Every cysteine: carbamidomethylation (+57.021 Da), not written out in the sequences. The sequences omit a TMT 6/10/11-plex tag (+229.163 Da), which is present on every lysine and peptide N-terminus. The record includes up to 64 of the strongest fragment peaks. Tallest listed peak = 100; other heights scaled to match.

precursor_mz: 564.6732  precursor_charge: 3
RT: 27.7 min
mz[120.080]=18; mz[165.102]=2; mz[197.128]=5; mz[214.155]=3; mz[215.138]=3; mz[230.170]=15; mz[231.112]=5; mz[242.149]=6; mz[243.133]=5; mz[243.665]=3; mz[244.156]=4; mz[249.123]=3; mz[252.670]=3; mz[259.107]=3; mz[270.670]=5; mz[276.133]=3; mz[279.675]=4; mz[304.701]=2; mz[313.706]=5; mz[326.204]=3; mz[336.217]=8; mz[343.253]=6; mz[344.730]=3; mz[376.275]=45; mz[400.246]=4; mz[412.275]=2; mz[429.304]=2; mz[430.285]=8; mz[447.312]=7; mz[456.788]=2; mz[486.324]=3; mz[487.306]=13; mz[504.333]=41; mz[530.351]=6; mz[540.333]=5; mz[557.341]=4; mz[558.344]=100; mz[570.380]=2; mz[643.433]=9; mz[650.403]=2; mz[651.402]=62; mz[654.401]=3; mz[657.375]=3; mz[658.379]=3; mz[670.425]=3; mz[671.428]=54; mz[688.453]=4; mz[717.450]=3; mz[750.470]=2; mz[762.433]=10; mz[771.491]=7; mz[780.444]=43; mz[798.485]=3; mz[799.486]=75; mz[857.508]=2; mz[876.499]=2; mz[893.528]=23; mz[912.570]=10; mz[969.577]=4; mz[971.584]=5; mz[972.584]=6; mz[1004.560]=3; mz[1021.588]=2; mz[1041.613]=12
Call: LSQIQIEFQK (near certain, 99%)
PTMs: only the fixed ones
Matched intensity: 85%
Bonds covered: 9 of 9
Protein: Metalloendopeptidase-like protein (CTHT_0036690, G0S7K9)
Organism: Chaetomium thermophilum
Ions assigned:
* 120.080 = immonium F
* 214.155 = internal-QI-CO
* 215.138 = internal-IE-CO
* 230.170 = cleaved tag
* 242.149 = internal-QI
* 243.133 = internal-IE
* 244.156 = y2-NH3++
* 252.670 = y2++
* 276.133 = internal-FQ
* 326.204 = y3++
* 343.253 = b1+
* 376.275 = y1+
* 412.275 = b2-H2O+
* 430.285 = b2+
* 486.324 = y2-H2O+
* 487.306 = y2-NH3+
* 504.333 = y2+
* 530.351 = a3+
* 540.333 = b3-H2O+
* 558.344 = b3+
* 643.433 = a4+
* 651.402 = y3+
* 654.401 = b4-NH3+
* 671.428 = b4+
* 762.433 = y4-H2O+
* 771.491 = a5+
* 780.444 = y4+
* 799.486 = b5+
* 876.499 = y5-NH3+
* 893.528 = y5+
* 912.570 = b6+
* 1004.560 = y6-NH3+
* 1021.588 = y6+
* 1041.613 = b7+

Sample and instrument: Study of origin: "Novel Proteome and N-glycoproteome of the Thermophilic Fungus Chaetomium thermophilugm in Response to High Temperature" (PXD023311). The origin of the sample is Thermochaetoides thermophila. Recorded for this sample: strain: CGMCC 3.17990; material: mycelium; medium: CCM medium; time: 3 days growth; temperature: 30, 50 and 55 °C mixed in one TMT set; fraction: 16. Peptides were generated by digestion with trypsin. Which instrument and fragmentation? Q Exactive Plus and HCD.